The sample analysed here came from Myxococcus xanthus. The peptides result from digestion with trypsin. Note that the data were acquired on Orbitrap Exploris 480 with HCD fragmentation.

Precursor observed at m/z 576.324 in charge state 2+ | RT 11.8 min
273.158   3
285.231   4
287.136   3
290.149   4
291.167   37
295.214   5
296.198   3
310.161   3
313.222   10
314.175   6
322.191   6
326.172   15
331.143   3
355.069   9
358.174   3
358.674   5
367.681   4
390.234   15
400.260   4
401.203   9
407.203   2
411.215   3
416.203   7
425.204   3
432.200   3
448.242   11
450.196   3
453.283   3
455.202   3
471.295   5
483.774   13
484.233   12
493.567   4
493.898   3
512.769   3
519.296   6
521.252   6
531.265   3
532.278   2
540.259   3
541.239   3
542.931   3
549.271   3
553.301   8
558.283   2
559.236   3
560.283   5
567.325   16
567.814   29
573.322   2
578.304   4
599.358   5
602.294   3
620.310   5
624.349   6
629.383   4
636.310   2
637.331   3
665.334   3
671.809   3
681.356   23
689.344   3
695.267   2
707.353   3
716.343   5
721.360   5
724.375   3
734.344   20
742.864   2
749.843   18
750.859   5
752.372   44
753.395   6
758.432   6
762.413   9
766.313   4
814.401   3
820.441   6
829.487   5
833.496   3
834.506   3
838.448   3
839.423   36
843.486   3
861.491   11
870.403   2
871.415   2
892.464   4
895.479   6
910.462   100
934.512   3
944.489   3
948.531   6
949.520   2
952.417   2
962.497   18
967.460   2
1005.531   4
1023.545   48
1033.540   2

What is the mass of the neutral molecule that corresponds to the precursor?
Taking the proton mass 1.00728 off the m/z and then multiplying by 2 gives 1150.633 Da.

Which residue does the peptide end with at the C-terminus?
Lysine, written K.

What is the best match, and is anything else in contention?
KLASAGAYVSGK
Est. probability: 99%

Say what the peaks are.
910.462: y10 | 1023.545: y11 | 291.167: y3 | 839.423: y9 | 567.814: precursor-NH3(2+) | 681.356: y7 | 567.325: precursor-H2O(2+) | 390.234: y4 | 861.491: b9 | 313.222: b3 | 762.413: b8 | 553.301: y5 | 948.531: b10 | 599.358: b7 | 471.295: b5 | 295.214: b3-H2O | 892.464: y10-H2O | 1005.531: b11 | 400.260: b4 | 285.231: a3 | 843.486: b9-H2O | 287.136: internal ASAG | 273.158: y3-H2O | 296.198: b3-NH3 | 411.215: y9-H2O(2+) | 453.283: b5-H2O

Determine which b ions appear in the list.
b3, b4, b5, b7, b8, b9, b10 and b11.

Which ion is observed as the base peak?
The identity of the m/z 910.462 peak is y10: the last 10 residues (ASAGAYVSGK), charge 1+.